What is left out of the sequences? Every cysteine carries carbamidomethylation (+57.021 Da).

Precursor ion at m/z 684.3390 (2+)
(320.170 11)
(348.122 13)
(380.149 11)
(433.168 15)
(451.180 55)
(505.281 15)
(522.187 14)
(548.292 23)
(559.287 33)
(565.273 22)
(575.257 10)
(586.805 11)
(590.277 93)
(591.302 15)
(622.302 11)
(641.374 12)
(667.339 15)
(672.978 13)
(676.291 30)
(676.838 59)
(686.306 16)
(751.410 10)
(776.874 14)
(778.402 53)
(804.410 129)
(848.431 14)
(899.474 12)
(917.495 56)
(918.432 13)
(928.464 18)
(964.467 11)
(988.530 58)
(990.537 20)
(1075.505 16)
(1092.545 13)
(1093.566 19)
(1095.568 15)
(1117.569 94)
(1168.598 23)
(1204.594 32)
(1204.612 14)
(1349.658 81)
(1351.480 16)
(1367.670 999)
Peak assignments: y5 (590.277); y6 (804.410); y7 (917.495); y8 (988.530); y9 (1117.569); y9++ (559.287); y10 (1204.612); b3 (380.149); b4 (451.180); b6 (778.402); b8 (964.467); y7-H2O (899.474); b4-H2O (433.168); b9-NH3 (1075.505); parent (1367.670)
Suggested sequence: YSEALK(hib)DAQEK [good, 90%]
Mods: hydroxyisobutyrylation on K6
Monoisotopic mass: 1366.6616 Da
Bonds covered: 7 of 10
Observed mass: 1366.663 Da

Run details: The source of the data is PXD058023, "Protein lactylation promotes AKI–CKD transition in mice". The sample derives from Mus musculus. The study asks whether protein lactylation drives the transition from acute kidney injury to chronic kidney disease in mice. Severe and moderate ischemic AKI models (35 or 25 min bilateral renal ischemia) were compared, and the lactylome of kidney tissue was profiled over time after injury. The protease here was trypsin. Tandem mass spectra were obtained on timsTOF Pro. Fragment m/z values are singly charged equivalents where a charge could be assigned, and as recorded otherwise.